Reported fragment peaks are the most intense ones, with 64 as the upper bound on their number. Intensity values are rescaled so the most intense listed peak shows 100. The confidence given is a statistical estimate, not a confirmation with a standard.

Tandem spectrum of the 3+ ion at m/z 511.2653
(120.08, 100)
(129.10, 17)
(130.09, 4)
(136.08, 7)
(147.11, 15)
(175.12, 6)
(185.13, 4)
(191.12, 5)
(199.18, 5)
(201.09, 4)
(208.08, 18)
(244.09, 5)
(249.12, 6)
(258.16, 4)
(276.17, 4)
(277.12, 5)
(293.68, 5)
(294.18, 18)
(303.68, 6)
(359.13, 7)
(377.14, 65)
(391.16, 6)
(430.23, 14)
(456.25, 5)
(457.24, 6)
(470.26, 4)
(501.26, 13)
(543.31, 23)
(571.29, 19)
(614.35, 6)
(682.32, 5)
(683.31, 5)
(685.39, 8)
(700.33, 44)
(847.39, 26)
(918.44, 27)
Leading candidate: TKAEIAAFENYFK
Confidence: 99%
Mods: none
Elemental formula: C72H106N16O21
Precursor error: +1.5 ppm
Share of listed intensity explained: 72%
Bonds covered: 9 of 12
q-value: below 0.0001
Peak assignments: {"y1": 147.11, "y2": 294.18, "y3": 457.24, "y4": 571.29, "y5": 700.33, "y6": 847.39, "y7": 918.44, "b4": 430.23, "b5": 543.31, "b6": 614.35, "b7": 685.39, "y1-18": 129.10, "y1-17": 130.09, "y2-18": 276.17, "y5-18": 682.32, "internal-IA": 185.13, "internal-AE": 201.09, "internal-EN": 244.09, "internal-FE-28": 249.12, "internal-FE": 277.12, "internal-FEN": 391.16, "Imm-F": 120.08, "Imm-Y": 136.08}

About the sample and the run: The material is from Burkholderia sp. H5.7(2011). Conditions of this sample: strain: SRS-46; genome: SAMN08567954; material: cells; treatment: uranyl nitrate; dose: 1000 µM uranium; time: 1 day; medium: 4 M medium with 0.04% yeast extract. Proteins were digested with trypsin. Recorded on Q Exactive.